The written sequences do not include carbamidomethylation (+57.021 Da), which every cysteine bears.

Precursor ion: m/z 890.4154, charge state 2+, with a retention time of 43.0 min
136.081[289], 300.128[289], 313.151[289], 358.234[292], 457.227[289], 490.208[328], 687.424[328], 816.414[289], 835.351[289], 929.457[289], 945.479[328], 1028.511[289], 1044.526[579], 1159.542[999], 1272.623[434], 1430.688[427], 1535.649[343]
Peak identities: 816.414 (y7); 1044.526 (y9 +VE); 1159.542 (y10 +D); 1272.623 (y11 +I); 1430.688 (y13 +GT); 457.227 (int(IDVE))
Best candidate: YADGTIDVEEVTENPK - 0.90
Chemical formula: C76H118N18O31
Calculated monoisotopic mass: 1778.8210 Da
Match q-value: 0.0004
Protein match: Insulin-like growth factor 1 receptor (Igf1r, Q60751)
Location: 674-689
Neutral mass: 1778.816 Da
Stretches of unproven order: Y1-D3, G4-T5, V8-E9, E10-K16

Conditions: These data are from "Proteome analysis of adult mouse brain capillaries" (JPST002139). Sampled organism(s): Mus musculus. Conditions of this sample: time: adult. Proteins were proteolysed with trypsin. The instrument used was TripleTOF 5600.